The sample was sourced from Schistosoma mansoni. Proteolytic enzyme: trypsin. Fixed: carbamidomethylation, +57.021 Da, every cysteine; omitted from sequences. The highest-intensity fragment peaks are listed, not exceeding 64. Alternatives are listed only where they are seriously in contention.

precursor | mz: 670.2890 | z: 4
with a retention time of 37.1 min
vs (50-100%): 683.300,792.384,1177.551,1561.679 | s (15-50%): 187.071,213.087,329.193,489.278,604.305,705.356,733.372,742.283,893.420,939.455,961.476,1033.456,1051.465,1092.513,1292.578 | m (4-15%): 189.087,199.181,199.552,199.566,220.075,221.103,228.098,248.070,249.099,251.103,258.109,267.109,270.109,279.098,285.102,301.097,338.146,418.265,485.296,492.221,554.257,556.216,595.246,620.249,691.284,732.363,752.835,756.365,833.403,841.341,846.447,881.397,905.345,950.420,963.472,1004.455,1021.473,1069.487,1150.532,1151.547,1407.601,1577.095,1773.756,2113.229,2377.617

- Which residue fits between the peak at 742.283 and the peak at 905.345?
  Gap 163.062: tyrosine (Y), residue mass 163.063.

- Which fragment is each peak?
  329.193  y3 +PGR
485.296  y4 +R
1177.551  y10
1292.578  y11 +D
1407.601  y12 +D
752.835  y13 2+ +P
1561.679  y14 +G
1773.756  y16 +PD
187.071  b2 +AD
258.109  b3 +A
595.246  b6 +AEH
742.283  b7 +M(ox)
905.345  b8 +Y
841.341  b8-CH4SO
270.109  internal-PDG
338.146  internal-AEH

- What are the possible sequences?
  ADAAEHM(ox)YPDGPDDNGNMFERPGR
Chance of being right: 0.90
Next best: -

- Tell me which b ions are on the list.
  b2, b3, b6, b7 and b8.